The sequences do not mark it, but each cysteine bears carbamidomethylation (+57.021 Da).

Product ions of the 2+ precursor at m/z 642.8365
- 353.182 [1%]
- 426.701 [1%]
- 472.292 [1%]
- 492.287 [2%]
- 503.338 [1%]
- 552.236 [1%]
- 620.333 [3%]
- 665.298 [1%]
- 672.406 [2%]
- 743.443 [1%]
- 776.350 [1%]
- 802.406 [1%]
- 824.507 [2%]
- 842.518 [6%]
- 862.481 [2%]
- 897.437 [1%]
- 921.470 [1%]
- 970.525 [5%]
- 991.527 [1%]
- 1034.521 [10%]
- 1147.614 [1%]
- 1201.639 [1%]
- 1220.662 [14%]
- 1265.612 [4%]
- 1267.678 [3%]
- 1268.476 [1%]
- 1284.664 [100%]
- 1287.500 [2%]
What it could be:
1) HILQQLEEM(ox)K (confidence 0.90)
Chemical formula: C55H93N15O18S; Precursor mass error: +3.2 ppm; Intensity explained: 70%; Bond coverage: 5 of 9; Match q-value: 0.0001; Source protein: 40S ribosomal protein S19-1 (AM587_10011173, A0A0W8BY81); Taxon: Phytophthora nicotianae; Measured neutral mass: 1283.658 Da
Annotated peaks: y4 (552.236), y6-NH3 (776.350), b7 (862.481), y8-CH4SO (970.525), b8 (991.527), y8 (1034.521), y9 (1147.614), precursor (1284.664)

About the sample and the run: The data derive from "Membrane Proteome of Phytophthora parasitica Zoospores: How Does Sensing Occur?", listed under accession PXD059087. The sample was taken from Phytophthora nicotianae. Recorded for this sample: material: zoospore flagella membrane fraction; time: zoospore stage; medium: V8 liquid medium, then 2% water agar for 7 days, zoospores released in water; extract: membrane-enriched (Mem-PER), SDS-PAGE gel band in-gel tryptic digest. The sample was digested using trypsin. Acquisition was done on timsTOF Pro.